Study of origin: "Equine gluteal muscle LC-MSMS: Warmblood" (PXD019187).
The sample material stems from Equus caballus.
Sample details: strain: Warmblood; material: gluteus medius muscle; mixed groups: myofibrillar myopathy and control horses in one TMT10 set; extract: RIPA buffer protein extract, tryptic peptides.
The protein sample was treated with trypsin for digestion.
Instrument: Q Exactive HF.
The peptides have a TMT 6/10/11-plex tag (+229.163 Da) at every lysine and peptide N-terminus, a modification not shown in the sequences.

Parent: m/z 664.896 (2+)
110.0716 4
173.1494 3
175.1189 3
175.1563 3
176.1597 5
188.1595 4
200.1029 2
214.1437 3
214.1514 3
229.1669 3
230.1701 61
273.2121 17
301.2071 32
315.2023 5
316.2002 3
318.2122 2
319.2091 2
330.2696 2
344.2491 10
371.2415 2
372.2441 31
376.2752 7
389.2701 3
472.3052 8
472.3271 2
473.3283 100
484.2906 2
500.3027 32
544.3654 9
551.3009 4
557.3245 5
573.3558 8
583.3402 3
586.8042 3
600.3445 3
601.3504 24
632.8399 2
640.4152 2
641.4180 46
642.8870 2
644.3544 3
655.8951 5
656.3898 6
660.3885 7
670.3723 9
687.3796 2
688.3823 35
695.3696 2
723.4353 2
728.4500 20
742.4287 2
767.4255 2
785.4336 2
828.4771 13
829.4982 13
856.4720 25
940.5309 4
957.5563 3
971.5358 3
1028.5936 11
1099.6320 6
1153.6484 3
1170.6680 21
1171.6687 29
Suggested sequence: AADLQGAPK
Chance of being right: 99%
Could also be: none
Formula: C53[13C]8H103N13[15N]2O17
Theoretical neutral mass: 1327.7865 Da
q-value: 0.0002
Protein: Transforming acidic coiled-coil containing protein 2 (TACC2, A0A3Q2HTI7)
Taxon: Equus caballus
Assigned peaks:
376.2752,y1 +K
473.3283,y2 +P
544.3654,y3 +A
957.5563,y7
1028.5936,y8 +A
301.2071,b1 +A
372.2441,b2 +A
785.4336,b6
856.4720,b7 +A
940.5309,y7-NH3
767.4255,b6-H2O
273.2121,a1
344.2491,a2
828.4771,a7
655.8951,parent-H2O++
656.3898,parent-NH3++
230.1701,tag ion